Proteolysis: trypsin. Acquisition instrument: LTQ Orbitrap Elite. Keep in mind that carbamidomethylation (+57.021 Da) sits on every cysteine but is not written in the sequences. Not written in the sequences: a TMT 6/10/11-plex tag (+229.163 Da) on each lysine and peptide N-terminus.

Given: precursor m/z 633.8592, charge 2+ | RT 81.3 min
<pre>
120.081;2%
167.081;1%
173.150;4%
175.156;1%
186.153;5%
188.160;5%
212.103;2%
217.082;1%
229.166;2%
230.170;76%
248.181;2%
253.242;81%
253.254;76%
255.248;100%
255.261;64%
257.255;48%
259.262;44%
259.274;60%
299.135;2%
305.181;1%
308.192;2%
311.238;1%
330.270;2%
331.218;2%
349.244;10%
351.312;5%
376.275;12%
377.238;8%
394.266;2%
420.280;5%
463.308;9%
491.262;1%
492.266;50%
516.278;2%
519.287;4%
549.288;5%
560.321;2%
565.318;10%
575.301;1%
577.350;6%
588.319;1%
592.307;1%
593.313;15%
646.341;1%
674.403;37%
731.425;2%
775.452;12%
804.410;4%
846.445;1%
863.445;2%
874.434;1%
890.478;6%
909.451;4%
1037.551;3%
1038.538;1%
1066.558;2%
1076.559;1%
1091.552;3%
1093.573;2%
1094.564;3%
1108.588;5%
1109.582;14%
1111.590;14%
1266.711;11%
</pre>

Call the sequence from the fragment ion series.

Precursor (2+) at m/z 633.8592: neutral mass 1265.704 Da.

y ions: C-terminus first, starting mass water plus a proton (19.018):
y1 376.275: +357.257 = K(+229.16)
y2 463.308: +87.033 = S
y3 577.350: +114.042 = N
y4 674.403: +97.053 = P
y5 775.452: +101.049 = T
y6 890.478: +115.026 = D
Final y -> MH+: 376.23 = F with the terminal +229.16

From the N-terminus, the b series, with one proton (1.007) as its origin:
b1 377.238: +376.231 = F with the terminal +229.16
b2 492.266: +115.028 = D
b3 593.313: +101.047 = T
b5 804.410: +211.097 = a gap that fits N + P (order open)
Last b -> MH+ - H2O (whole peptide): 444.29 = a gap that fits K(+229.16) + S (order open)

matched_peptide = FDTPNSK; calculated_mass = 1265.702 Da.

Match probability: 99%
Identified fragments: imm(F) at 120.081, intact tag at 230.170, int. PNS at 299.135, a1 at 349.244, y1 at 376.275, b1 at 377.238, y2 at 463.308, b2 at 492.266, y3-NH3 at 560.321, a3 at 565.318, b3-H2O at 575.301, y3 at 577.350, b3 at 593.313, y4 at 674.403, y5 at 775.452, b5 at 804.410, y6 at 890.478, p at 1266.711